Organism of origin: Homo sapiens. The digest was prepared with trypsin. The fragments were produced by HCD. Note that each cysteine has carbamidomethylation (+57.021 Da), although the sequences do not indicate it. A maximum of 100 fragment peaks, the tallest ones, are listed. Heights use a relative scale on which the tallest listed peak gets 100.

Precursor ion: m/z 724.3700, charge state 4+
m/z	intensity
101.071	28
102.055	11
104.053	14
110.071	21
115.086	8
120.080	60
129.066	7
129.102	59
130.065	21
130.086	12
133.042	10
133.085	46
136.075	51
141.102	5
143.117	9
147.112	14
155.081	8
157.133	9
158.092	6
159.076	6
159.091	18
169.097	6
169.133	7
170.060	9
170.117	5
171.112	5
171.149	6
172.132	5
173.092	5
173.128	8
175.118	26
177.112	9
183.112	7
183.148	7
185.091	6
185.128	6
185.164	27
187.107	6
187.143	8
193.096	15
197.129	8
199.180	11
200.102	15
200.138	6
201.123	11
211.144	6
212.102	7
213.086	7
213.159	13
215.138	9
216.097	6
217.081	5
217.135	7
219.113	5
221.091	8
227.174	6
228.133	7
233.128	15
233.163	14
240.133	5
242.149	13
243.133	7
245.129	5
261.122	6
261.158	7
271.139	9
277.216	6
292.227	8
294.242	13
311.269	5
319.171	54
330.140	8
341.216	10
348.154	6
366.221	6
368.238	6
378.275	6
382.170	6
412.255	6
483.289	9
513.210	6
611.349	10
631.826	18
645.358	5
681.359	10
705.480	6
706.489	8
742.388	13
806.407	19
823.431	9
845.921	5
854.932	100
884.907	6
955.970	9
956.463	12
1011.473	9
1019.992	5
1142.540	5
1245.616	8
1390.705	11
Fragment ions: 175.118 y1; 319.171 y3; 823.431 y7; 631.826 y11(2+); 681.359 y12(2+); 806.407 y14(2+); 854.932 y15(2+); 955.970 y17(2+); 1019.992 y18(2+); 213.159 b2; 341.216 b3; 412.255 b4; 483.289 b5; 611.349 b6; 742.388 b7; 158.092 y1-NH3; 1245.616 y11-NH3; 845.921 y15-H2O(2+); 1011.473 y18-NH3(2+); 185.164 a2; 271.139 int. QAA; 348.154 int. PYS; 101.071 imm. Q; 104.053 imm. M; 136.075 imm. Y; 956.463 y17(2+)+i
Sequences that fit:
#1 LVQAAQMLQSDPYSVPARDYLIDGSR via the M+1 peak (confidence 90%)
Molecular formula: C126H201N35O41S
Calculated mass: 2892.4440 Da
Backbone bonds with an ion: 15 of 25
Taxon: Homo sapiens
Measured neutral mass: 2893.451 Da (M+1 peak)
Stretches of unproven order: L1-V2, S10-D11, Y13-S14, P16-D19, Y20-D23, G24-S25